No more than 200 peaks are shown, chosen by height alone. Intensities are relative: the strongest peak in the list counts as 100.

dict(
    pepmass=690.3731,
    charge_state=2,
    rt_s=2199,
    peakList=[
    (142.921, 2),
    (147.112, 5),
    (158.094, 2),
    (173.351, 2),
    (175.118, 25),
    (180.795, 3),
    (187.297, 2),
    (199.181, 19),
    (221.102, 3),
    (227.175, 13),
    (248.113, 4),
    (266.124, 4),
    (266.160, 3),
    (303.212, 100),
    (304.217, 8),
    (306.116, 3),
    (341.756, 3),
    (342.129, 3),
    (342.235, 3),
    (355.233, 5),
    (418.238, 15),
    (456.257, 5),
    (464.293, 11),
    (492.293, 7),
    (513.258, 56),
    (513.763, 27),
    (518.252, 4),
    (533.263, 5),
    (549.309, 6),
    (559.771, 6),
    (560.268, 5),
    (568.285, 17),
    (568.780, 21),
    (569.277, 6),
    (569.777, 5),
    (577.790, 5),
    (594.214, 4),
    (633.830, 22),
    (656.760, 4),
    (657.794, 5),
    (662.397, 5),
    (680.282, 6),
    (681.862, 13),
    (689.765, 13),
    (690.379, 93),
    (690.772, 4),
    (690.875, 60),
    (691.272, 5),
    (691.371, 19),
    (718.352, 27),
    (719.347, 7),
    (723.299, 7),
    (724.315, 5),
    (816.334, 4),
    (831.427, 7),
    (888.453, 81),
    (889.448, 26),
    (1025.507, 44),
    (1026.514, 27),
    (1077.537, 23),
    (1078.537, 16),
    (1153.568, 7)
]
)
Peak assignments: 303.212 -> y2, 888.453 -> y8, 513.258 -> y9^2, 1025.507 -> y9, 1026.514 -> y9 iso1, 718.352 -> y6, 513.763 -> y9^2 iso1, 175.118 -> y1, 1077.537 -> b10, 633.830 -> y11^2, 568.780 -> y10-NH3^2, 199.181 -> a2, 568.285 -> y10-H2O^2, 1078.537 -> b10 iso1, 418.238 -> y3, 681.862 -> p-NH3^2, 227.175 -> b2, 464.293 -> a4, 304.217 -> y2 iso1, 1153.568 -> y10, 492.293 -> b4, 831.427 -> y7, 569.277 -> y10-NH3^2 iso1, 549.309 -> b5, 355.233 -> b3, 533.263 -> y4, 662.397 -> b6, 569.777 -> y10-NH3^2 iso2, 266.124 -> internal QH, 158.094 -> y1-NH3
Candidate: LLQHGINADDKR 99%
Chemical formula: C58H98N20O19
Matched intensity: 66%
Bond coverage: 10 of 11
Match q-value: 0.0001
Protein: Importin 9 (Ipo9, D4A857)
Measured neutral mass: 1378.732 Da
Stretches of unproven order: N7-A8

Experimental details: Organism: Rattus norvegicus. Experimental condition: material: beta cell line (insulinoma cells); extract: anti-FLAG co-immunoprecipitate, on-bead tryptic digest. The sample was digested using trypsin. Acquisition details: instrument Q Exactive, fragmentation HCD.